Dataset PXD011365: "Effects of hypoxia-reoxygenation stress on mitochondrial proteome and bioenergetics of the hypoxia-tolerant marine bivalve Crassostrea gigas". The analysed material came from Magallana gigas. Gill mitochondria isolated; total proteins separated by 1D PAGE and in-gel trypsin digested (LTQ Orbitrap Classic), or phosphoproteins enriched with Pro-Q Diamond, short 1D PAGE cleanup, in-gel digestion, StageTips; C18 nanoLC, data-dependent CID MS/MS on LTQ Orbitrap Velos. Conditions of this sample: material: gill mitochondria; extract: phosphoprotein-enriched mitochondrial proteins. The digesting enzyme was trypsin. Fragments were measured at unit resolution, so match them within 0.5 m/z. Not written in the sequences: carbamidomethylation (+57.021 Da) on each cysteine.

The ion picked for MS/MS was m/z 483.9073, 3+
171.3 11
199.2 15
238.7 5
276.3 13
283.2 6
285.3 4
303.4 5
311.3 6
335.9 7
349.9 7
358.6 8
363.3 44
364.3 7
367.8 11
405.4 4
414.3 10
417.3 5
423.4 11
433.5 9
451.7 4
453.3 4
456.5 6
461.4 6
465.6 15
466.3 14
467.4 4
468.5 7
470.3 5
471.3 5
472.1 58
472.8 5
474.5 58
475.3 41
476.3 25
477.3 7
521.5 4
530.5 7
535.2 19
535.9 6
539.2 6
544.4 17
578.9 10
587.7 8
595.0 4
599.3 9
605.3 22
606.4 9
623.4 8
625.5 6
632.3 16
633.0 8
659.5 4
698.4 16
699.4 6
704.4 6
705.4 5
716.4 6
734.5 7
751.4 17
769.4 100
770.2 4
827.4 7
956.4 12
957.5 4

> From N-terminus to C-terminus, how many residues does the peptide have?
Peptide length = 12 residues.

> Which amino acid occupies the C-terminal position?
R, arginine.

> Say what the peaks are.
ion	m/z
y2	276.3
y3	363.3
y5	605.3
y6	734.5
y6 2+	367.8
y7 2+	417.3
b6	716.4
b7 2+	423.4
b9 2+	544.4
b4-H2O	470.3
b4-NH3	471.3
b5-H2O	599.3
b6-H2O	698.4
b7-H2O	827.4
b7-H2O 2+	414.3
b8-H2O	956.4
b9-H2O 2+	535.2
b10-H2O 2+	578.9
b10 2+ or y10-H2O 2+	587.7
y3 13C	364.3
y5 13C	606.4
b6-H2O 13C	699.4
b8-H2O 13C	957.5

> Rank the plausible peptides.
1. EKTEEVEELSTR (99%)